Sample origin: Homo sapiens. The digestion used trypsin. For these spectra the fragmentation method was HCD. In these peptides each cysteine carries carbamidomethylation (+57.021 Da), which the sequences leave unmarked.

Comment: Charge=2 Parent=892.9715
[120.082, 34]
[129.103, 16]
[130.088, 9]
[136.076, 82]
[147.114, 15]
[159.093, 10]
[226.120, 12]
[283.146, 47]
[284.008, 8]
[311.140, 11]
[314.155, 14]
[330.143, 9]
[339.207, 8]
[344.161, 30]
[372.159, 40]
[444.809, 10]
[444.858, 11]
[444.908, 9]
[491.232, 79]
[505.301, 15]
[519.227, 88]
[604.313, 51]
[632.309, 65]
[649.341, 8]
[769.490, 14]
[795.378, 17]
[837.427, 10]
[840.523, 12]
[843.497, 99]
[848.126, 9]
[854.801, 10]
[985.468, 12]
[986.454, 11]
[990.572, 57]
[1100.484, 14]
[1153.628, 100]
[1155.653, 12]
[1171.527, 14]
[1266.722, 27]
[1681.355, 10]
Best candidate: [Gln->pyro-Glu]-QPYFIYFPQIKTEK (almost certain)
PTMs: cyclisation to pyroglutamate on the N-terminus | Monoisotopic mass: 1783.9185 Da | Share of listed intensity explained: 82% | Bonds covered: 7 of 13
Marked peaks: 147.114 [y1], 505.301 [y4], 843.497 [y7], 990.572 [y8], 1153.628 [y9], 1266.722 [y10], 372.159 [b3], 519.227 [b4], 632.309 [b5], 795.378 [b6], 129.103 [y1-H2O], 130.088 [y1-NH3], 344.161 [a3], 491.232 [a4], 604.313 [a5], 226.120 [internal PQ], 283.146 [internal YF-CO], 311.140 [internal YF], 339.207 [internal PQI], 120.082 [imm(F)], 136.076 [imm(Y)]